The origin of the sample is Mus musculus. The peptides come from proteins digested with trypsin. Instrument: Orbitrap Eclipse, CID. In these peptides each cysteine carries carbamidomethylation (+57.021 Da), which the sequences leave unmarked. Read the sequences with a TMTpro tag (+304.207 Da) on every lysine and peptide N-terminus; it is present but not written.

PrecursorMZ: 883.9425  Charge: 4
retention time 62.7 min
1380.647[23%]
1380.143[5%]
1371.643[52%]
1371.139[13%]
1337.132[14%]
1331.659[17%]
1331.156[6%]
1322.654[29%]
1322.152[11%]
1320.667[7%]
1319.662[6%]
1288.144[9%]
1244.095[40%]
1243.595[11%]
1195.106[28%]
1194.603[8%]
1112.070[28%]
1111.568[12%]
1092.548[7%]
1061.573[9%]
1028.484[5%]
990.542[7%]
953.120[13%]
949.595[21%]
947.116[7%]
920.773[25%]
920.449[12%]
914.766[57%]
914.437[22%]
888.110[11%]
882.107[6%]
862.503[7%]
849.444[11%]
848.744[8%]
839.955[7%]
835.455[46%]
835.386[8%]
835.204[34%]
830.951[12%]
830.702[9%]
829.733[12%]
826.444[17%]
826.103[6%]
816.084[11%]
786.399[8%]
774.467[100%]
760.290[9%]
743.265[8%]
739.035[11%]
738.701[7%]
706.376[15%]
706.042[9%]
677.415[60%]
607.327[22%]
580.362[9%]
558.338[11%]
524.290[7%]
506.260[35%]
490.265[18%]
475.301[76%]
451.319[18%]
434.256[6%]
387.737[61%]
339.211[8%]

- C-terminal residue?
  The residue is lysine (K).

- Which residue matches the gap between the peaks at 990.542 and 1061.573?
  The residue matching the gap of 71.031 is alanine (A), residue mass 71.037.

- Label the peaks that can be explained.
  451.319 [y1] | 580.362 [y2] | 677.415 [y3] | 339.211 [y3^2] | 774.467 [y4] | 387.737 [y4^2] | 990.542 [y6] | 1061.573 [y7] | 1319.662 [y9] | 1111.568 [y14^2] | 1243.595 [y16^2] | 434.256 [b1] | 524.290 [b3^2] | 738.701 [b10^3] | 1380.143 [b15^2] | 1194.603 [y16-H3PO4^2] | 949.595 [b3-H3PO4] | 475.301 [b3-H3PO4^2] | 607.327 [b5-H3PO4^2] | 1331.156 [b15-H3PO4^2] | 1371.139 [b15-H2O^2] | 1371.643 [b15-NH3^2] | 739.035 [b10^3+i] | 1112.070 [y14^2+i] | 1320.667 [y9+i] | 1331.659 [b15-H3PO4^2+i]

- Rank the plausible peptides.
  EKT[+79.9663]PS[+79.9663]PKEEDEEAESPPEK - 0.99